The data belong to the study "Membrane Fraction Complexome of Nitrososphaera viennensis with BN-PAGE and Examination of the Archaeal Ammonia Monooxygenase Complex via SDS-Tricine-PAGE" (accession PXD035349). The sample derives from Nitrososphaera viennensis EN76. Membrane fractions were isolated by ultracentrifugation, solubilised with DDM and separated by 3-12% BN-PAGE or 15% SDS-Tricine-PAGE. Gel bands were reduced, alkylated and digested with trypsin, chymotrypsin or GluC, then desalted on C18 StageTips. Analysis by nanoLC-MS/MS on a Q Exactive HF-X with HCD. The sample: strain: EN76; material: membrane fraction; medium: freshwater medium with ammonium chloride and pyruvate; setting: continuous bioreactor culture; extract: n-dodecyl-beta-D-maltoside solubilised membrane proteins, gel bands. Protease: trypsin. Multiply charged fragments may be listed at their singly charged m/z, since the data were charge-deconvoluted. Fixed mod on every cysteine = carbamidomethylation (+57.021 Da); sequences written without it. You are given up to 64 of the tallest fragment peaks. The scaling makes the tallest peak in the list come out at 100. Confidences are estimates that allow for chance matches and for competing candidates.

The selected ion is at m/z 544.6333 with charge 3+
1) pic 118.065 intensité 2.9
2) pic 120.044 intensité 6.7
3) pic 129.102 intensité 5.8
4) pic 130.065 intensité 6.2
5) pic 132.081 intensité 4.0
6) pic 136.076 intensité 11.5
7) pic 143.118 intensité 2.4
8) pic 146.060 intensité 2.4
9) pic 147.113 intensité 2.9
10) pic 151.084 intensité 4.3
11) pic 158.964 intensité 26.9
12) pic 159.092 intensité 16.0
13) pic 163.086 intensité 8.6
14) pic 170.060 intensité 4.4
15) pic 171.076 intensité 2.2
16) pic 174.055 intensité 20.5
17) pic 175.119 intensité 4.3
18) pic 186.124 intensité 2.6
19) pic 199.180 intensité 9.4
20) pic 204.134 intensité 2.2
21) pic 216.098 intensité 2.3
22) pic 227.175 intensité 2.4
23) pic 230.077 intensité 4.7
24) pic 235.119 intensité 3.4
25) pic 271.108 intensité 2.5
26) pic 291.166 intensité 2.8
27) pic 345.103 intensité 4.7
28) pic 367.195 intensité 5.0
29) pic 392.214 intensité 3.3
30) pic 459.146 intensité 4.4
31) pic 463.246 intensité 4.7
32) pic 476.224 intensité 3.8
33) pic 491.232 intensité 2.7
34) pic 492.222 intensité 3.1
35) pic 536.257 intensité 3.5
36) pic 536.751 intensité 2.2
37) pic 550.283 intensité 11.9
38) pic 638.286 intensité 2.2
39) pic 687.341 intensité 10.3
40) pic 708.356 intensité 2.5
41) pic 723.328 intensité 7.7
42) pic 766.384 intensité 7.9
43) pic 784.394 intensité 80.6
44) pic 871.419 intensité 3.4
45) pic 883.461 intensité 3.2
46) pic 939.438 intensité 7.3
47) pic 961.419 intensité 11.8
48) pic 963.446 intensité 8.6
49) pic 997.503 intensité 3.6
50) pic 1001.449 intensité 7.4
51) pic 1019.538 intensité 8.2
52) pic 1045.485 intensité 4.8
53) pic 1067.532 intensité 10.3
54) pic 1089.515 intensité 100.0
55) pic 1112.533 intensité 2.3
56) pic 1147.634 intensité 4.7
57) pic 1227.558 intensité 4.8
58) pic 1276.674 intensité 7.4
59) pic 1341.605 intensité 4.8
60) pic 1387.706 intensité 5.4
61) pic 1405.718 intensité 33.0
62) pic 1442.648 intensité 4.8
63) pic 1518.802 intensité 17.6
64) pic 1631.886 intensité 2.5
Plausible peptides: {"IIEEKPHLRPEDR": 0.99}
Chemical formula: C71H118N22O22
Mass error: -0.6 ppm
Matched intensity: 16%
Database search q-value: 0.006
Observed mass: 1630.878 Da
Identified fragments:
1) pic 118.065 intensité 2.9 [none]
2) pic 120.044 intensité 6.7 [none]
3) pic 129.102 intensité 5.8 [none]
4) pic 130.065 intensité 6.2 [none]
5) pic 132.081 intensité 4.0 [none]
6) pic 136.076 intensité 11.5 [none]
7) pic 143.118 intensité 2.4 [none]
8) pic 146.060 intensité 2.4 [none]
9) pic 147.113 intensité 2.9 [none]
10) pic 151.084 intensité 4.3 [none]
11) pic 158.964 intensité 26.9 [none]
12) pic 159.092 intensité 16.0 [none]
13) pic 163.086 intensité 8.6 [none]
14) pic 170.060 intensité 4.4 [none]
15) pic 171.076 intensité 2.2 [none]
16) pic 174.055 intensité 20.5 [none]
17) pic 175.119 intensité 4.3 [y1]
18) pic 186.124 intensité 2.6 [none]
19) pic 199.180 intensité 9.4 [a2]
20) pic 204.134 intensité 2.2 [none]
21) pic 216.098 intensité 2.3 [none]
22) pic 227.175 intensité 2.4 [b2]
23) pic 230.077 intensité 4.7 [none]
24) pic 235.119 intensité 3.4 [none]
25) pic 271.108 intensité 2.5 [none]
26) pic 291.166 intensité 2.8 [none]
27) pic 345.103 intensité 4.7 [none]
28) pic 367.195 intensité 5.0 [none]
29) pic 392.214 intensité 3.3 [none]
30) pic 459.146 intensité 4.4 [none]
31) pic 463.246 intensité 4.7 [none]
32) pic 476.224 intensité 3.8 [none]
33) pic 491.232 intensité 2.7 [none]
34) pic 492.222 intensité 3.1 [none]
35) pic 536.257 intensité 3.5 [none]
36) pic 536.751 intensité 2.2 [none]
37) pic 550.283 intensité 11.9 [none]
38) pic 638.286 intensité 2.2 [none]
39) pic 687.341 intensité 10.3 [none]
40) pic 708.356 intensité 2.5 [none]
41) pic 723.328 intensité 7.7 [none]
42) pic 766.384 intensité 7.9 [none]
43) pic 784.394 intensité 80.6 [none]
44) pic 871.419 intensité 3.4 [none]
45) pic 883.461 intensité 3.2 [none]
46) pic 939.438 intensité 7.3 [none]
47) pic 961.419 intensité 11.8 [none]
48) pic 963.446 intensité 8.6 [none]
49) pic 997.503 intensité 3.6 [none]
50) pic 1001.449 intensité 7.4 [none]
51) pic 1019.538 intensité 8.2 [y8]
52) pic 1045.485 intensité 4.8 [none]
53) pic 1067.532 intensité 10.3 [none]
54) pic 1089.515 intensité 100.0 [none]
55) pic 1112.533 intensité 2.3 [none]
56) pic 1147.634 intensité 4.7 [y9]
57) pic 1227.558 intensité 4.8 [none]
58) pic 1276.674 intensité 7.4 [y10]
59) pic 1341.605 intensité 4.8 [none]
60) pic 1387.706 intensité 5.4 [y11-H2O]
61) pic 1405.718 intensité 33.0 [y11]
62) pic 1442.648 intensité 4.8 [none]
63) pic 1518.802 intensité 17.6 [y12]
64) pic 1631.886 intensité 2.5 [precursor]